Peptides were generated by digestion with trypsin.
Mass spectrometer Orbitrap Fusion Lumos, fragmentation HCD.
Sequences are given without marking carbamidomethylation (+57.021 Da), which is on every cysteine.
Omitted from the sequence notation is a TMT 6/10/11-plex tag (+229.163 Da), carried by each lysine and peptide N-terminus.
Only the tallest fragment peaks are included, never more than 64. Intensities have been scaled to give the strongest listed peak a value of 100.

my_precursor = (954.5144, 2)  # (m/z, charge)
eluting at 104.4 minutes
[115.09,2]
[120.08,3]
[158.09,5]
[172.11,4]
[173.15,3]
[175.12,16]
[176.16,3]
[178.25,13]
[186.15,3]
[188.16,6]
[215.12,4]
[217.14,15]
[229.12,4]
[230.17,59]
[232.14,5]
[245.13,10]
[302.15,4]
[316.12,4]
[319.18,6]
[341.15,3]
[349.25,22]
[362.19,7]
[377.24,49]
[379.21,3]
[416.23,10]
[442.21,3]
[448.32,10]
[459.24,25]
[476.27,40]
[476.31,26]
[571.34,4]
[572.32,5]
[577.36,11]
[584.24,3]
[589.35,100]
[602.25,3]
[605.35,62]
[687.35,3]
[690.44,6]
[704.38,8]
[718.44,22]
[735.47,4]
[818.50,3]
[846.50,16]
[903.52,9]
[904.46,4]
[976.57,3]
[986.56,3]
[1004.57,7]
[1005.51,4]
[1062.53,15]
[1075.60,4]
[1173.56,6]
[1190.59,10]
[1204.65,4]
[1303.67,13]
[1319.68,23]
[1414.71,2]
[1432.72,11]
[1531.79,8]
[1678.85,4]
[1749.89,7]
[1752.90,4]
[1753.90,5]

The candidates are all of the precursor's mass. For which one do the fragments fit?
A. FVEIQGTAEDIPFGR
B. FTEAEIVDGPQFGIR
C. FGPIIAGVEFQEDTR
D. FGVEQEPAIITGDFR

A, that is, FVEIQGTAEDIPFGR.

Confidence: firm
Assigned peaks:
* 175.12 = y(1)
* 232.14 = y(2)
* 379.21 = y(3)
* 476.27 = y(4)
* 589.35 = y(5)
* 704.38 = y(6)
* 904.46 = y(8)
* 1005.51 = y(9)
* 1062.53 = y(10)
* 1190.59 = y(11)
* 1303.67 = y(12)
* 1432.72 = y(13)
* 1531.79 = y(14)
* 377.24 = b(1)
* 476.31 = b(2)
* 605.35 = b(3)
* 718.44 = b(4)
* 846.50 = b(5)
* 903.52 = b(6)
* 1004.57 = b(7)
* 1075.60 = b(8)
* 1204.65 = b(9)
* 1319.68 = b(10)
* 158.09 = y(1)-NH3
* 215.12 = y(2)-NH3
* 362.19 = y(3)-NH3
* 459.24 = y(4)-NH3
* 572.32 = y(5)-NH3
* 687.35 = y(6)-NH3
* 1173.56 = y(11)-NH3
* 1414.71 = y(13)-H2O
* 986.56 = b(7)-H2O
* 349.25 = a(1)
* 448.32 = a(2)
* 577.36 = a(3)
* 690.44 = a(4)
* 818.50 = a(5)
* 976.57 = a(7)
* 217.14 = PF-CO internal
* 229.12 = VE internal
* 245.13 = PF internal
* 302.15 = PFG internal
* 316.12 = AED internal
* 120.08 = Imm-F
* 230.17 = intact tag